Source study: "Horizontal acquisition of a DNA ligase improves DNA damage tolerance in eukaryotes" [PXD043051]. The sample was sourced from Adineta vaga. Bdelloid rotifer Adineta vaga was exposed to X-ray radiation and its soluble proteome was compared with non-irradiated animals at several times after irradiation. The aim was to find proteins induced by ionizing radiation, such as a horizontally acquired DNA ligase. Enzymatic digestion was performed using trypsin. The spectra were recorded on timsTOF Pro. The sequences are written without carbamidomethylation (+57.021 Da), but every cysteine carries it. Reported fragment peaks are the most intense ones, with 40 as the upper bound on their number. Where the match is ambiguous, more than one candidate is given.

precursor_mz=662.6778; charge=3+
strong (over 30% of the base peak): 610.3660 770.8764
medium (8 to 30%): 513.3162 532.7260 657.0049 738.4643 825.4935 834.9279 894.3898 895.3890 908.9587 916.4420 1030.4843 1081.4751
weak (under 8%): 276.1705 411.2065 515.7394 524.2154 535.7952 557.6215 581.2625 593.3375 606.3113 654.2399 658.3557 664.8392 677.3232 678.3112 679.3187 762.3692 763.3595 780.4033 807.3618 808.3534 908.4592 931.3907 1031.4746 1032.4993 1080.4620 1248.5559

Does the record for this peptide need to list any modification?
No modifications to list.

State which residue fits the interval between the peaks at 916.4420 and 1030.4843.
The gap is 114.0423, which matches asparagine (N), residue mass 114.0429.

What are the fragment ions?
513.3162 y4, 610.3660 y5 +P, 738.4643 y6 +K, 825.4935 y7 +S, 535.7952 y9^2 +NM, 664.8392 y11^2 +EE, 770.8764 y13^2 +PD, 834.9279 y14^2 +K, 908.4592 y15^2 +F, 658.3557 b6, 916.4420 b8 +EE, 1030.4843 b9 +N, 515.7394 b9^2, 581.2625 b10^2 +M, 1248.5559 b11 +S, 593.3375 y5-NH3, 762.3692 y13-NH3^2, 657.0049 p-NH3^3, 276.1705 int(FK)

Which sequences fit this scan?
AVFKPDEENMSKPPLQR
Confidence: 0.99

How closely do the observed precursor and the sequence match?
The m/z should be 662.6753 in theory, so the error is +3.8 ppm.

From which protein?
Sodium/potassium-transporting ATPase subunit alpha (EDS130_LOCUS20958, A0A814QFN6, Adineta ricciae), residues 504 to 520 (other genes whose proteins hold it: 2).

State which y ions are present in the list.
y4, y5, y6, y7, y9, y11, y13, y14 and y15.

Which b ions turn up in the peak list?
b6, b8, b9, b10 and b11.